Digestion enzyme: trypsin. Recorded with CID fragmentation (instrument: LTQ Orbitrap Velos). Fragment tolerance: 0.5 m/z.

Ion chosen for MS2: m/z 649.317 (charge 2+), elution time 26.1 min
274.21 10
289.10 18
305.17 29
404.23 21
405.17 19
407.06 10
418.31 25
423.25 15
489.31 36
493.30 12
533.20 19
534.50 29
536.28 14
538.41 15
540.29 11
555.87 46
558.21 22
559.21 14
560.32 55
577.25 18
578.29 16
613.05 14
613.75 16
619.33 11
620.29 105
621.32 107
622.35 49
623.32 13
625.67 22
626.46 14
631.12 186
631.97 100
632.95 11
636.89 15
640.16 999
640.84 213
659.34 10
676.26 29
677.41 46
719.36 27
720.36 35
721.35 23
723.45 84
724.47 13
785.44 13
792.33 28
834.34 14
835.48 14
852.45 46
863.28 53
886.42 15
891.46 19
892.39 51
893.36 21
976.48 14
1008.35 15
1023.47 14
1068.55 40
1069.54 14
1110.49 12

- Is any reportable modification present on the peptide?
  Nope.

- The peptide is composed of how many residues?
  12 residues in total.

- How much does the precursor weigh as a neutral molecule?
  Computed: 1296.619 Da. Method: (m/z − 1.00728) × 2.

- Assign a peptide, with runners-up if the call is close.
  QTSEEYAALSAK
Assignment confidence: 99%

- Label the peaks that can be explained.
  640.16 (prec-H2O^2+), 723.45 (y7), 560.32 (y6), 863.28 (b8-NH3), 852.45 (y8), 1068.55 (y10), 489.31 (y5), 720.36 (b6-H2O), 305.17 (y3), 792.33 (b7-NH3), 418.31 (y4), 558.21 (b5-NH3), 1069.54 (y10 M+1), 724.47 (y7 M+1)

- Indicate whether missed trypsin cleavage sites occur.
  No site was missed.

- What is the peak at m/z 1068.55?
  The signal at m/z 1068.55 corresponds to y10, namely the last 10 residues (SEEYAALSAK), charge 1+.